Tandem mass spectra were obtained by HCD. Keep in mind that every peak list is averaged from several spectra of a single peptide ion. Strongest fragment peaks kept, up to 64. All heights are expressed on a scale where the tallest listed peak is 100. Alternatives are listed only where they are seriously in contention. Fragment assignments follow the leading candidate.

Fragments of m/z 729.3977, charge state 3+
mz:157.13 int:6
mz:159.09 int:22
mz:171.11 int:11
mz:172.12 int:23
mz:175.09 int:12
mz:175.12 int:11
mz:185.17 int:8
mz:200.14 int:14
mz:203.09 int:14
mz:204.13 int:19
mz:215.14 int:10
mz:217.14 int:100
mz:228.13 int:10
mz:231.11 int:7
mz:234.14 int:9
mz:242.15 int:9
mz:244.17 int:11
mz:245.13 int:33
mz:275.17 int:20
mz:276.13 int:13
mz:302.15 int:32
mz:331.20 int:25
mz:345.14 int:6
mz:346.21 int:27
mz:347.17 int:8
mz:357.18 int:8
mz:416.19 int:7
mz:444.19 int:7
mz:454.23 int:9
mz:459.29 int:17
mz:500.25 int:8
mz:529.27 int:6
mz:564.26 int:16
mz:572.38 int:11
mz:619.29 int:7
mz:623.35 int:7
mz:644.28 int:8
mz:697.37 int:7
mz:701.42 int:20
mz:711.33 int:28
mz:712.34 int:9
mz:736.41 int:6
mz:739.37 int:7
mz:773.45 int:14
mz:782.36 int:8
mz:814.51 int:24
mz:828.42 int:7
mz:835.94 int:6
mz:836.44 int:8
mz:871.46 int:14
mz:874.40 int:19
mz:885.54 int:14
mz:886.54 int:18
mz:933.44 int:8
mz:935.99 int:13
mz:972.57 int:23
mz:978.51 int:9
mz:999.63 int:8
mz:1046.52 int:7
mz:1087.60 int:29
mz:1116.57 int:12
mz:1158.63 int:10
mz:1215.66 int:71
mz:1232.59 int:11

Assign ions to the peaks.
204.13: y2
275.17: y3
346.21: y4
459.29: y5
572.38: y6
701.42: y7
814.51: y8
885.54: y9
972.57: y10
1087.60: y11
1158.63: y12
1215.66: y13
242.15: int LGA
302.15: int MLG
345.14: int ADSA
357.18: int LGAD

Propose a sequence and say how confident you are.
1. SVRMPRMLGADSALEIIAAGK, near certain

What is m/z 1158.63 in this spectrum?
The peak at m/z 1158.63 is y12: the last 12 residues (ADSALEIIAAGK), charge 1+.